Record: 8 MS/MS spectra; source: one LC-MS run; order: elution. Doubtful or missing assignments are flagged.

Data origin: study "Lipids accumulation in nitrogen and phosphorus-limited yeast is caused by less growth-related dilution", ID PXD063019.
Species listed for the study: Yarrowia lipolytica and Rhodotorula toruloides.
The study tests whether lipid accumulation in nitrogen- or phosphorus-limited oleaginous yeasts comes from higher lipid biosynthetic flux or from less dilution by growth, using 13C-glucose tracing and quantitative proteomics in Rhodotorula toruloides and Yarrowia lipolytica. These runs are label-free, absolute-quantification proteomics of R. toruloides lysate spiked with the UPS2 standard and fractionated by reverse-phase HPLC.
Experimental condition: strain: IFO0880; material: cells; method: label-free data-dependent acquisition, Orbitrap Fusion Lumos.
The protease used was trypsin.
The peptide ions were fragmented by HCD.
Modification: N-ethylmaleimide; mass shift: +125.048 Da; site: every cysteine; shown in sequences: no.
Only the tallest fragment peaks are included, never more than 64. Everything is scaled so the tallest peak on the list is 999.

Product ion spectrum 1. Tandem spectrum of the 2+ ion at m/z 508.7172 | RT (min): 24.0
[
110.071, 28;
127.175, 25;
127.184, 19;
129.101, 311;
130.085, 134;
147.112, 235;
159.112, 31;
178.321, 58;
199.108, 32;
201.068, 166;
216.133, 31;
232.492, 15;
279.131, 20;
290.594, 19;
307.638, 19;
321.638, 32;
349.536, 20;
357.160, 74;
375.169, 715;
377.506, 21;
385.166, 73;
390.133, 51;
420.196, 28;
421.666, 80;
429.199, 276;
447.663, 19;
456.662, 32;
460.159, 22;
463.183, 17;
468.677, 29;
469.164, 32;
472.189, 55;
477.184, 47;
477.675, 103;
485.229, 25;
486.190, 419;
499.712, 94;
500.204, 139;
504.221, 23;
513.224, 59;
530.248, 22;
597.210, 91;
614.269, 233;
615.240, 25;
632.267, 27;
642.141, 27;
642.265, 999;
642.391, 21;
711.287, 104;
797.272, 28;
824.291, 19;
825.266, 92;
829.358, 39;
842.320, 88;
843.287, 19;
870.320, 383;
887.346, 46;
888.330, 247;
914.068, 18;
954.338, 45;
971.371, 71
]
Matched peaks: nothing assigned
Interpretation: none found

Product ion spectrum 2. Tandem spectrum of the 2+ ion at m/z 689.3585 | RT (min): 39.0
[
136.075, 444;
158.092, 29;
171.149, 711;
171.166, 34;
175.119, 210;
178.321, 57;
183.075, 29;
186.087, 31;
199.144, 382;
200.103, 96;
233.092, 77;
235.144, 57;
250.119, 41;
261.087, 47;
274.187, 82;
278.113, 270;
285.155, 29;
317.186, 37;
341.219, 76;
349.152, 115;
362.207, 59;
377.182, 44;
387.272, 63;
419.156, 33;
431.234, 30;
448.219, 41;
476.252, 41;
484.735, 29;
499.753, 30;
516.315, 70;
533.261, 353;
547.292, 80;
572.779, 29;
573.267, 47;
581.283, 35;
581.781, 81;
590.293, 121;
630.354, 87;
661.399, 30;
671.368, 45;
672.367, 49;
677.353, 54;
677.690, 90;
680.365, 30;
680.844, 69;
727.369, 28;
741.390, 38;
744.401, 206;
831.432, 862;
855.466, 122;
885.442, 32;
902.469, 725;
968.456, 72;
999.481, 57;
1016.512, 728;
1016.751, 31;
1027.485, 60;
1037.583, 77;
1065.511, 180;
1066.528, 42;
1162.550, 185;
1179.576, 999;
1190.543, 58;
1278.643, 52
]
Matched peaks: nothing assigned
Interpretation: no confident match

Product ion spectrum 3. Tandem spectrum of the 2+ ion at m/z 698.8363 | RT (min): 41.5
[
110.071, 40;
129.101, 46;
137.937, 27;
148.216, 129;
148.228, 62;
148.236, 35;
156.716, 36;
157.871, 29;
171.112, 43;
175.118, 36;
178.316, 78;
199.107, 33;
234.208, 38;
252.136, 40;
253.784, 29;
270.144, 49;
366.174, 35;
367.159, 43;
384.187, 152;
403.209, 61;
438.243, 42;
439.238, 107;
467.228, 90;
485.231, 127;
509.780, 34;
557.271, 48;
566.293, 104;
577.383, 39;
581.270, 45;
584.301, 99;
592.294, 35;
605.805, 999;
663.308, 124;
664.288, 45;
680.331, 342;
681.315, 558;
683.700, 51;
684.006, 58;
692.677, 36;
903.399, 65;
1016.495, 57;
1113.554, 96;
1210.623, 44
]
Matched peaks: 110.071 (imm H), 175.118 (y1), 403.209 (y3), 557.271 (y9++), 605.805 (y10++), 903.399 (y7), 1016.495 (y8), 1113.554 (y9), 1210.623 (y10)
Interpretation: GEPPLAEYHPMR (prob. 85%) or something unlisted (prob. 15%)
Mods: none

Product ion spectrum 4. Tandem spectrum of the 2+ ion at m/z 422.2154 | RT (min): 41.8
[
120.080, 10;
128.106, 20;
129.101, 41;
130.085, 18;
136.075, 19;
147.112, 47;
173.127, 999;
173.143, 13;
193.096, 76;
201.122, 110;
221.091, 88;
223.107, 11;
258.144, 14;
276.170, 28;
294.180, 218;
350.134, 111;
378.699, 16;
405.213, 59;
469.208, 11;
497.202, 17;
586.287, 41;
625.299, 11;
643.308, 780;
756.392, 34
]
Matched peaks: 120.080 (imm F), 129.101 (y1-H2O), 130.085 (y1-NH3), 136.075 (imm Y), 147.112 (y1), 173.127 (a2), 193.096 (GY-CO internal), 201.122 (b2), 221.091 (GY internal), 258.144 (b3), 276.170 (y2-H2O), 294.180 (y2), 350.134 (GYE internal), 378.699 (y6++), 405.213 (y3-H2O), 497.202 (GYEF internal), 586.287 (y4), 625.299 (y5-H2O), 643.308 (y5), 756.392 (y6)
Interpretation: SLGYEFK (prob. 85%) or something unlisted (prob. 15%)
Mods: none

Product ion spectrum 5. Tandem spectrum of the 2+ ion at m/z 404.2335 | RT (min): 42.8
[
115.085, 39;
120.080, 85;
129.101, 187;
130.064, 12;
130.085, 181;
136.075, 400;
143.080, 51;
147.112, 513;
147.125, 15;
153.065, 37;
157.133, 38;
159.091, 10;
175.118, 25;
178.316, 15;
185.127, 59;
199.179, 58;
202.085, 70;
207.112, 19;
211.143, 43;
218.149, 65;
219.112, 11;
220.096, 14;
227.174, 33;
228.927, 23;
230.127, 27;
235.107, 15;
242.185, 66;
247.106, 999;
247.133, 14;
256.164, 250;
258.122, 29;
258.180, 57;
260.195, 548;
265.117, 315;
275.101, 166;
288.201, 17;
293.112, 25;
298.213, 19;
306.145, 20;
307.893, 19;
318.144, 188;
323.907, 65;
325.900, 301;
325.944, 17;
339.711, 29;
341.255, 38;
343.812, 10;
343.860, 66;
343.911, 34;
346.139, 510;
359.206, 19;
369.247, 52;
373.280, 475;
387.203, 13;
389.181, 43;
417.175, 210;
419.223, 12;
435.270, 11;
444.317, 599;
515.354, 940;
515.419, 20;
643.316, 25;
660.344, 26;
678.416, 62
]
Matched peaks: 115.085 (AA-CO internal), 129.101 (y1-H2O), 130.085 (y1-NH3), 136.075 (imm Y), 143.080 (AA internal), 147.112 (y1), 157.133 (AL-CO internal), 185.127 (AL internal), 199.179 (LL-CO internal), 207.112 (YA-CO internal), 227.174 (LL internal), 235.107 (YA internal), 242.185 (y2-H2O), 256.164 (AAL internal), 258.180 (y5++), 260.195 (y2), 265.117 (a2), 275.101 (b2-H2O), 293.112 (b2), 298.213 (ALL internal), 306.145 (YAA internal), 339.711 (y6++), 346.139 (b3-H2O), 369.247 (AALL internal), 373.280 (y3), 417.175 (b4-H2O), 444.317 (y4), 515.354 (y5), 678.416 (y6)
Interpretation: EYAALLK (prob. 95%)
Mods: none

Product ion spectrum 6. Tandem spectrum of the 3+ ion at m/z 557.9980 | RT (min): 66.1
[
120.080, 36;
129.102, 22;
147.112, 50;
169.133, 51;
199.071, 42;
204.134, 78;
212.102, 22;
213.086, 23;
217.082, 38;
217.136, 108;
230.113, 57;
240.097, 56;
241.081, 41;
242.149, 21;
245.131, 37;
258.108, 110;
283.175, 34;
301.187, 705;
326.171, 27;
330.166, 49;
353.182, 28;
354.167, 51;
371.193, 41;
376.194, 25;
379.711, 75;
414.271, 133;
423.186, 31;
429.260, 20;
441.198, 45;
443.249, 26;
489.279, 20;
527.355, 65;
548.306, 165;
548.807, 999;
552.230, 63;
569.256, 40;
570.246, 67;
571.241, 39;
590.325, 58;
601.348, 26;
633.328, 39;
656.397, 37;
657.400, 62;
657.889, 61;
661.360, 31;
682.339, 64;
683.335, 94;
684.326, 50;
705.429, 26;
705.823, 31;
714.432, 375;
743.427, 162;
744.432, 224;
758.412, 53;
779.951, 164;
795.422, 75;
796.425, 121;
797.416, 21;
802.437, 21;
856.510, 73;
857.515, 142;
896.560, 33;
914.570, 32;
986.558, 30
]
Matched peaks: nothing assigned
Interpretation: unidentified

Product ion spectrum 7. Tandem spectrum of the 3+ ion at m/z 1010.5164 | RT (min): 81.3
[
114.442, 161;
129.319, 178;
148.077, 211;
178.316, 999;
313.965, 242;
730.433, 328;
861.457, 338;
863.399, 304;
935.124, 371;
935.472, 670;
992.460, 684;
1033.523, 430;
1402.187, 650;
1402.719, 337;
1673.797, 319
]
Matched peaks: 730.433 (y8), 861.457 (y9), 935.124 (y29+++), 1402.187 (y29++)
Interpretation: LLPAQANGRPGMQTGASAFQTAMSAVGLAGR (prob. 60%) or something unlisted (prob. 40%)

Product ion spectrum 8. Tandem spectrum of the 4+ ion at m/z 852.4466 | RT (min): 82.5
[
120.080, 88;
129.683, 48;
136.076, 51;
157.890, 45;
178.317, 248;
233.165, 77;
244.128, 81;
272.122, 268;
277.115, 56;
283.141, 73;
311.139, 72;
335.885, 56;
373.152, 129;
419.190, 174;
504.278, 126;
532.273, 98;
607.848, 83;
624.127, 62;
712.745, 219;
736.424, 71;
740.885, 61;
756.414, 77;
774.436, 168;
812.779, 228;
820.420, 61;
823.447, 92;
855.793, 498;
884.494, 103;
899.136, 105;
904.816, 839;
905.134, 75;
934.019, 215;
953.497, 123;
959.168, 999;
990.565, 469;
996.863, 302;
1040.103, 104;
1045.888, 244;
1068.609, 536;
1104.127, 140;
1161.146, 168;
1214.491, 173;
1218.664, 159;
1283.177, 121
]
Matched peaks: nothing assigned
Interpretation: no confident match